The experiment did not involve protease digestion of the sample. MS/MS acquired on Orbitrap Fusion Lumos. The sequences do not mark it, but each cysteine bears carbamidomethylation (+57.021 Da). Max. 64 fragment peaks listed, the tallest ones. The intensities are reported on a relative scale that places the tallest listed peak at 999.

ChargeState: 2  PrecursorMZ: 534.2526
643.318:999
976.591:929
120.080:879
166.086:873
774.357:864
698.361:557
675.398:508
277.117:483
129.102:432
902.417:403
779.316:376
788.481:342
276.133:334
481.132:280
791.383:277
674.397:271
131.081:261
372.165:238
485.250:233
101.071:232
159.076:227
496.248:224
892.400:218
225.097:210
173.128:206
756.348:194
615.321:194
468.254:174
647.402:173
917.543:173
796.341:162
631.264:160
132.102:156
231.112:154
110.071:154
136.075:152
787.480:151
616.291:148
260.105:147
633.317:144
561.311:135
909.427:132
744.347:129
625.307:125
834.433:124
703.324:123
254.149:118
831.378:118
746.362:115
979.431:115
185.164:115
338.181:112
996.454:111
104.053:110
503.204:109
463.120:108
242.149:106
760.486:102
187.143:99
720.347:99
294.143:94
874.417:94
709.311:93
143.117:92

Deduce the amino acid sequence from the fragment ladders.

In neutral form, the 2+ precursor at m/z 534.2526 has a mass of 1066.491 Da.

Reading the y ions from the C-terminus, with water plus a proton (19.018) as the start:
y1 166.086: +147.068 = F
y2 294.143: +128.057 = Q
y? 709.311: +415.168 = a gap of unknown composition
y? 796.341: +87.030 = S
y? 909.427: +113.086 = L/I
y? 996.454: +87.027 = S
MH+ exceeds the last y ion by 71.04, corresponding to A

Here is the b series, read from the N-terminus and starting from a proton (1.007):
b2 159.076: +158.069 = a gap, perhaps A + S, or G + T
b? 496.248: +337.172 = a gap of unknown composition
b? 643.318: +147.070 = F
b? 774.357: +131.039 = M
b? 902.417: +128.060 = Q
Between the last b ion and the whole peptide (MH+ - H2O): 147.07 = F

b 496.248 plus y 709.311 differs from the neutral mass plus two protons by 137.05 = H

Record: peptide ASISHFMQF, matched; mass 1066.491 Da, calculated. These steps cannot tell L from I.

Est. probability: 99%
Marked peaks: 101.071 = immonium Q; 104.053 = immonium M; 110.071 = immonium H; 120.080 = immonium F; 131.081 = a2; 159.076 = b2; 166.086 = y1; 225.097 = SH internal; 254.149 = b3-H2O; 260.105 = MQ internal; 276.133 = y2-H2O; 277.117 = y2-NH3; 294.143 = y2; 338.181 = ISH internal; 372.165 = SHF internal; 468.254 = a5; 485.250 = ISHF internal; 496.248 = b5; 503.204 = SHFM internal; 615.321 = a6; 625.307 = b6-H2O; 643.318 = b6; 709.311 = y5; 746.362 = a7; 756.348 = b7-H2O; 774.357 = b7; 779.316 = y6-NH3; 796.341 = y6; 874.417 = a8; 892.400 = y7-NH3; 902.417 = b8; 909.427 = y7; 979.431 = y8-NH3; 996.454 = y8